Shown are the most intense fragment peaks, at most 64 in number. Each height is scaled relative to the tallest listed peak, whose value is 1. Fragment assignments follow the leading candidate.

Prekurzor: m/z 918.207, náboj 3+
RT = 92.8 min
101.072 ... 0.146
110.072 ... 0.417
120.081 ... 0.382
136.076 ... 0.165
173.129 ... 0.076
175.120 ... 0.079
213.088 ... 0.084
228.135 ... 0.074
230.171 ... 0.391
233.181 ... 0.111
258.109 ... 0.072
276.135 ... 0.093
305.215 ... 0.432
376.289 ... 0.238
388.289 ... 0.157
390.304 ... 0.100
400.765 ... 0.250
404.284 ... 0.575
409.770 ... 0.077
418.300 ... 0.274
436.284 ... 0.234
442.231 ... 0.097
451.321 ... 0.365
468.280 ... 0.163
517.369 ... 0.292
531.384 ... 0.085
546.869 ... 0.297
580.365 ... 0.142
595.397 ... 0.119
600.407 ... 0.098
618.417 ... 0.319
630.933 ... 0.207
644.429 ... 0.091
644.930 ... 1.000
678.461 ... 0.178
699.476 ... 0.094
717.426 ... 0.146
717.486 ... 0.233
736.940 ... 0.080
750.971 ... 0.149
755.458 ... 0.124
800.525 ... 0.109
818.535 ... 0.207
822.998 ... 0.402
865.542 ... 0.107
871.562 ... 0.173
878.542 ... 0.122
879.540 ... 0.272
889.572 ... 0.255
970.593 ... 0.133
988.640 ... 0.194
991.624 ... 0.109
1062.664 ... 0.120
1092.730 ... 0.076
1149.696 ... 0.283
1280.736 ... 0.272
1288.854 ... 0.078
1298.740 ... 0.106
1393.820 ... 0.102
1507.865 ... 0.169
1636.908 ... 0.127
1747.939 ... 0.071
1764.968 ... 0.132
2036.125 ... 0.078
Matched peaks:
451.32 y1+
678.46 y3+
878.54 y5+
991.62 y6+
1062.66 y7+
1149.70 y8+
1280.74 y9+
1393.82 y10+
1507.87 y11+
1636.91 y12+
1764.97 y13+
2036.13 y16+
404.28 b1+
517.37 b2+
618.42 b3+
717.49 b4+
818.54 b5+
889.57 b6+
988.64 b7+
1747.94 y13-NH3+
600.41 b3-H2O+
699.48 b4-H2O+
800.53 b5-H2O+
871.56 b6-H2O+
376.29 a1+
101.07 Imm-Q
305.22 tag ion
Proposed peptide: (tmtpro)-VLTVTAVQENLMSALAEARK(tmtpro) - 99%
Modified residues: a TMTpro tag on the N-terminus and a TMTpro tag on K20
Molecular formula: C108[13C]14H212N28[15N]4O36S
Theoretical neutral mass: 2751.5814 Da
Bond coverage: 17 of 19
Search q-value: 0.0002
From protein: Trifunctional purine biosynthetic protein adenosine-3 (Gart, Q64737)
Protein positions: 386-405
Protein's organism: Mus musculus
Observed mass: 2751.599 Da

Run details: organism=Mus musculus. Liver fractions run on short gels, in-gel trypsin digestion, TMT 18-plex labelling, pooled, basic pH reverse-phase offline fractionation, nano C18 acidic LC-MS/MS (90 min) in data-dependent HCD mode. Experimental condition: run type: fraction series; material: liver; fraction: 22. Digestion enzyme: trypsin. Data were collected with HCD fragmentation on Orbitrap Exploris 480.